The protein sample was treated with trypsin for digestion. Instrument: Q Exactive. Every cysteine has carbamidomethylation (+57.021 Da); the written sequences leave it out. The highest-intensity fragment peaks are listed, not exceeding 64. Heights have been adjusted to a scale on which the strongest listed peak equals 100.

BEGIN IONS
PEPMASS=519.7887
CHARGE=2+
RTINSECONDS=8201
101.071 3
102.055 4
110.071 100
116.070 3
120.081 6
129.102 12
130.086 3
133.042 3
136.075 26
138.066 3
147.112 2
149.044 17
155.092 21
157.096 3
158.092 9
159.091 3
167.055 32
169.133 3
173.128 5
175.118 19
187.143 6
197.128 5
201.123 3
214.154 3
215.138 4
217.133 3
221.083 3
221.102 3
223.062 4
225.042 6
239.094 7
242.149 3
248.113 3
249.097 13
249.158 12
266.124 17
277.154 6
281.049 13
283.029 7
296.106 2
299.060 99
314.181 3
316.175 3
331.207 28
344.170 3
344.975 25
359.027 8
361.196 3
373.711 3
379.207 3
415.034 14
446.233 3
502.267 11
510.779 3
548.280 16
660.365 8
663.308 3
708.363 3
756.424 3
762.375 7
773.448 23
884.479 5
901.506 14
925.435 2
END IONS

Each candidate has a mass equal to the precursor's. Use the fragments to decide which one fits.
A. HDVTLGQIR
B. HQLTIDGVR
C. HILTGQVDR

Option B.

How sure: 0.99
Assignments: 175.12 (y1), 331.21 (y3), 446.23 (y4), 660.37 (y6), 773.45 (y7), 901.51 (y8), 266.12 (b2), 379.21 (b3), 708.36 (b6), 158.09 (y1-NH3), 314.18 (y3-NH3), 756.42 (y7-NH3), 884.48 (y8-NH3), 248.11 (b2-H2O), 249.10 (b2-NH3), 361.20 (b3-H2O), 510.78 (p-H2O 2+), 101.07 (immonium Q), 110.07 (immonium H)